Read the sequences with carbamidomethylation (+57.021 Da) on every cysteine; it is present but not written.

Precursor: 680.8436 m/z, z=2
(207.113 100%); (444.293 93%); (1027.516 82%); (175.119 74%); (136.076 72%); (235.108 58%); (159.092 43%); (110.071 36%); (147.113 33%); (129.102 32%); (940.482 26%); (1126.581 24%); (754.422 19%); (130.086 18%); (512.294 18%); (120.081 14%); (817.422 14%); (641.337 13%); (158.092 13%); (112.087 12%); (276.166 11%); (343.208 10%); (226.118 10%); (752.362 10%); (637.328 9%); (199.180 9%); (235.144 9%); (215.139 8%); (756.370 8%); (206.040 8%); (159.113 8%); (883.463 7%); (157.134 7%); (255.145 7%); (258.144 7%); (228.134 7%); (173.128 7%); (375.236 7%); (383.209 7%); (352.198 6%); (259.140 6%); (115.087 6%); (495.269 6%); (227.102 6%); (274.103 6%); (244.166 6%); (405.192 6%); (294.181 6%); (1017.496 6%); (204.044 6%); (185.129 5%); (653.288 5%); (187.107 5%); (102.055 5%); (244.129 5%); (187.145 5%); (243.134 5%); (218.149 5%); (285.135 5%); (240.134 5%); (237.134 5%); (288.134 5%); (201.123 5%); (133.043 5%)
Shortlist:
- AYVSGELEHVTR: very strong, 99%
Modifications: none
Elemental formula: C59H93N17O20
Precursor mass error: -4.1 ppm
Matched intensity: 60%
Bonds covered: 10 of 11
Protein's organism: Homo sapiens
Observed mass: 1359.673 Da
Assignments:
(207.113 100%) (a(2)); (444.293 93%) (none); (1027.516 82%) (y(9)); (175.119 74%) (y(1)); (136.076 72%) (imm(Y)); (235.108 58%) (b(2)); (159.092 43%) (none); (110.071 36%) (imm(H)); (147.113 33%) (none); (129.102 32%) (none); (940.482 26%) (y(8)); (1126.581 24%) (y(10)); (754.422 19%) (y(6)); (130.086 18%) (none); (512.294 18%) (y(4)); (120.081 14%) (none); (817.422 14%) (none); (641.337 13%) (y(5)); (158.092 13%) (y(1)-NH3); (112.087 12%) (imm(R-NH3)); (276.166 11%) (y(2)); (343.208 10%) (none); (226.118 10%) (internal VSG-H2O); (752.362 10%) (none); (637.328 9%) (none); (199.180 9%) (none); (235.144 9%) (none); (215.139 8%) (internal EL-CO); (756.370 8%) (none); (206.040 8%) (none); (159.113 8%) (internal VS-CO); (883.463 7%) (y(7)); (157.134 7%) (none); (255.145 7%) (none); (258.144 7%) (none); (228.134 7%) (none); (173.128 7%) (internal VT-CO); (375.236 7%) (y(3)); (383.209 7%) (none); (352.198 6%) (none); (259.140 6%) (y(2)-NH3); (115.087 6%) (none); (495.269 6%) (y(4)-NH3); (227.102 6%) (none); (274.103 6%) (internal SGE); (244.166 6%) (none); (405.192 6%) (none); (294.181 6%) (none); (1017.496 6%) (none); (204.044 6%) (none); (185.129 5%) (none); (653.288 5%) (none); (187.107 5%) (internal VS); (102.055 5%) (imm(E)); (244.129 5%) (internal VSG); (187.145 5%) (none); (243.134 5%) (internal EL); (218.149 5%) (none); (285.135 5%) (none); (240.134 5%) (none); (237.134 5%) (internal HV); (288.134 5%) (none); (201.123 5%) (internal VT); (133.043 5%) (none)

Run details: The sample material stems from Homo sapiens. Conditions of this sample: clinical group: histologically normal; time: adult; material: monocytes; extract: basic reversed-phase peptide fractionation; method: basic reversed-phase fractionation, LTQ Orbitrap Velos; fraction: 19. Ion dissociation was performed by HCD.